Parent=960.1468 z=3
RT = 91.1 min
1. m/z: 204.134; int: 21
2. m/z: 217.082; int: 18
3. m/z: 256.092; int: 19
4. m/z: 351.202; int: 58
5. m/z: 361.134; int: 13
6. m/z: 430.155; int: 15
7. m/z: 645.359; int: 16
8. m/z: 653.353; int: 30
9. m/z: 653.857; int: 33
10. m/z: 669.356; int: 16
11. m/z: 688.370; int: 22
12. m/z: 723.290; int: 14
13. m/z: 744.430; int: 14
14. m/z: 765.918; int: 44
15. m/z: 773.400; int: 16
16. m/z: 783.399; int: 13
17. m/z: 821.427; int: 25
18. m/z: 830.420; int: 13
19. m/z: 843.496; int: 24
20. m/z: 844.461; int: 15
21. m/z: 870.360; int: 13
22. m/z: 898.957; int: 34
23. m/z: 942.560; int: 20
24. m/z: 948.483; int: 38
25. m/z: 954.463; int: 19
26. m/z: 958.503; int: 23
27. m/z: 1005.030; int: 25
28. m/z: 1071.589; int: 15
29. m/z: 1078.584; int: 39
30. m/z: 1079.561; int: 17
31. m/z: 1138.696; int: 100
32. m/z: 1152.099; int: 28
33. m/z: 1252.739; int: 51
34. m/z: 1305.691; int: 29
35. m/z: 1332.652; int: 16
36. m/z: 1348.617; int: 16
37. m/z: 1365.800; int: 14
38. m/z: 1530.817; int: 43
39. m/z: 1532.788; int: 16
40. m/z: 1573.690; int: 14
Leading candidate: DTGSSQFFIVHEPQPHLNGVHTVFGK [99%]
Cleavages seen: 16 of 25
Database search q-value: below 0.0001
Taxon: Bacillus atrophaeus
Precursor neutral mass: 2877.419 Da
Peak annotations:
351.20: y3
765.92: y14 2+
1530.82: y14
1078.58: y19 2+
948.48: y17 2+
898.96: y16 2+
653.86: y12 2+ 13C
653.35: y12 2+
1305.69: y12
1152.10: y20 2+
821.43: y15-H2O 2+
1005.03: y18 2+
958.50: y9
688.37: y6
204.13: y2
256.09: b3-H2O
954.46: precursor-NH3 3+
217.08: b2
1348.62: b12
1071.59: y10
430.16: b5-H2O
844.46: y8
723.29: b7
1573.69: b14
361.13: b4
830.42: y15 2+
870.36: b8
Probable second peptide in the scan: ALEQNLNPVVVVNKIDR, 2+, precursor 961.05. Ions: b6 669.36, y6 744.43, b7 783.40, y7 843.50

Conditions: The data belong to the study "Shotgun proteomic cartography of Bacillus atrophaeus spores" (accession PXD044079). The specimen is from Bacillus atrophaeus ATCC 9372. Conditions of this sample: strain: ATCC 9372; material: spores; extract: SDS-PAGE single band, trypsin digest. Protease used: trypsin. The measurements were made on Q Exactive HF.